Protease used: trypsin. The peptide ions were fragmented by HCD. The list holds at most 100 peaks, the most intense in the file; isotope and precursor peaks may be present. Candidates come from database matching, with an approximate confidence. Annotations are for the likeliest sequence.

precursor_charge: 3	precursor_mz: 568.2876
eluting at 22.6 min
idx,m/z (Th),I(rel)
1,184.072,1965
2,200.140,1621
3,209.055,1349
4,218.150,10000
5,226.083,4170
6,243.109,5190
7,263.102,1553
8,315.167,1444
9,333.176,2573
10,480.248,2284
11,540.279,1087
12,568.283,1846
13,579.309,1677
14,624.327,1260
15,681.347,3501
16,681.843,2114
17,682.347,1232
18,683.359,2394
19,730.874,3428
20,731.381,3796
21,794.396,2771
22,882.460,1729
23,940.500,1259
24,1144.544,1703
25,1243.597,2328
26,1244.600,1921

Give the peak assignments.
200.140,y2-H2O
218.150,y2
226.083,b2-NH3
243.109,b2
263.102,internal-FD
315.167,y3-H2O
333.176,y3
480.248,y4
579.309,y5
681.347,y12 2+
681.843,y12 2+ isotope
682.347,y12 2+ 2nd isotope
683.359,b6
730.874,y13 2+
731.381,y13 2+ isotope
794.396,y7

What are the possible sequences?
  NQVARNPENTVFDAK: secure

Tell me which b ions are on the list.
b2 and b6.

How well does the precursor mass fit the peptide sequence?
The calculated m/z is 568.2884, so the error is -1.5 ppm.

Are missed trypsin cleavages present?
Missed sites: 1, after R5.